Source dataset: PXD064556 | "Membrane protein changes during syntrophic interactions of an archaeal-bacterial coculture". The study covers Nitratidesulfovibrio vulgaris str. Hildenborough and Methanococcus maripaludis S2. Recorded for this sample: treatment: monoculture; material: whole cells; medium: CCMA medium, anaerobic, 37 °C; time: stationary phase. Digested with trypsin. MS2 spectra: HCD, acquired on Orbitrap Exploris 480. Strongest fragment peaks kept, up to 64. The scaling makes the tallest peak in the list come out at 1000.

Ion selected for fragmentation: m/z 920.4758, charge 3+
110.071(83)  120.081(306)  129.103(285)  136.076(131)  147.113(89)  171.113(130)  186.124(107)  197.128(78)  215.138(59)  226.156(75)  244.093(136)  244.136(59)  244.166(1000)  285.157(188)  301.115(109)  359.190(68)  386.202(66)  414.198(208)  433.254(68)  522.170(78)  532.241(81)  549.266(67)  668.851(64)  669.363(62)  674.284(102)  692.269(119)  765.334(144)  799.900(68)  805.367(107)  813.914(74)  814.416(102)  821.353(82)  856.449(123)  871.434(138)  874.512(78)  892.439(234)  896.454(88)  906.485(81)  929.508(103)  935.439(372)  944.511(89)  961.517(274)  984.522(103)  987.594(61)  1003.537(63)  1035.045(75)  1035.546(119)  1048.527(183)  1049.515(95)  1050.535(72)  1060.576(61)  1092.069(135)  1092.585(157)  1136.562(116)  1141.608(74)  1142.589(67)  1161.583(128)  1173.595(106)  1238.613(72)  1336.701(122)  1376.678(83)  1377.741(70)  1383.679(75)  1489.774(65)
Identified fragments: [(147.11, "y1"), (244.17, "y2"), (359.19, "y3"), (765.33, "y7"), (1048.53, "y10"), (1161.58, "y11"), (1376.68, "y13"), (1489.77, "y14"), (813.91, "y15^2"), (961.52, "y18^2"), (1035.05, "y19^2"), (1092.07, "y20^2"), (1173.60, "y21^2"), (171.11, "b2"), (285.16, "b3"), (414.20, "b4"), (935.44, "b8"), (1383.68, "b12"), (799.90, "b14^2"), (856.45, "b15^2"), (129.10, "y1-18"), (226.16, "y2-18"), (814.42, "y8-64"), (871.43, "y9-64"), (984.52, "y10-64"), (1141.61, "y21-64^2"), (674.28, "b6-17"), (821.35, "b7-17"), (386.20, "a4"), (197.13, "PV internal"), (244.09, "NE internal"), (301.12, "GNE internal"), (433.25, "PVVH internal"), (110.07, "H immonium"), (120.08, "F immonium"), (136.08, "Y immonium"), (1035.55, "y19^2 iso1")]
Peptide call: LGNEYNFPVVHLSQLLGLAM(+15.99)GMDPK
ID confidence: 0.60
Also possible: LGNEYNFPVVHLSQLLGLAMGM(+15.99)DPK [0.40]
The fragments leave the site open.
Taxon: Methanococcus maripaludis